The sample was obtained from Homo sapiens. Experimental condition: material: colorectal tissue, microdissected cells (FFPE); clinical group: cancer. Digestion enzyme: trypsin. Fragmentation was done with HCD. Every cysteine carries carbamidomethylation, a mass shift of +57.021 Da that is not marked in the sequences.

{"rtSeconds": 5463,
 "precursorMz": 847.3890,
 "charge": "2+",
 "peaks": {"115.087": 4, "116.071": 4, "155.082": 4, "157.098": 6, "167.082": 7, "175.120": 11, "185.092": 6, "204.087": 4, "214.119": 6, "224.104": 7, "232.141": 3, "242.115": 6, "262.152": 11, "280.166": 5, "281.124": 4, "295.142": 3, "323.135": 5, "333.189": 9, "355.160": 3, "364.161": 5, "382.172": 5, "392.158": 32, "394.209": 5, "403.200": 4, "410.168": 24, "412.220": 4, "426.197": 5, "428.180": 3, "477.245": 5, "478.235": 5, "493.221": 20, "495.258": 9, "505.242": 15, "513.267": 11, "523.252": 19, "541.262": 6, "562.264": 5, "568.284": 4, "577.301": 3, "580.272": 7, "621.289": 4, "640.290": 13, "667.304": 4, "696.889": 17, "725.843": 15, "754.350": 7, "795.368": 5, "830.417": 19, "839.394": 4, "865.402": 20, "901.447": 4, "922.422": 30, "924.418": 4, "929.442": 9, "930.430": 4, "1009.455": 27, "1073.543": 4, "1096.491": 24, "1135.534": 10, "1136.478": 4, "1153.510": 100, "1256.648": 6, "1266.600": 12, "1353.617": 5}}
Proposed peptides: {"EGGPSLGSSGPQFCASR": "confident, 99%"}
Mods: only the fixed ones | Formula: C69H108N22O26S | Calculated monoisotopic mass: 1692.7526 Da | Bonds covered: 14 of 16 | Source protein: NADPH oxidase organizer 1 (NOXO1, Q8NFA2) | Protein positions: 230-246 | Organism: Homo sapiens | Neutral mass: 1692.763 Da | Order not fixed by the main ion series: E1-G2, P11-Q12
Peak assignments: internal GP (155.082) | internal PS-CO (157.098) | internal PS-H2O (167.082) | y1 (175.120) | internal PS (185.092) | internal GPS-H2O (224.104) | internal GPS (242.115) | y2 (262.152) | b4-H2O (323.135) | y3 (333.189) | b5-H2O (410.168) | b5 (428.180) | y4 (493.221) | a6 (513.267) | b6-H2O (523.252) | b6 (541.262) | b7-H2O (580.272) | y5 (640.290) | b8-H2O (667.304) | y14++ (725.843) | y15++ (754.350) | y7 (865.402) | y8 (922.422) | y9 (1009.455) | y10 (1096.491) | y11-NH3 (1136.478) | y11 (1153.510) | y12 (1266.600) | y13 (1353.617)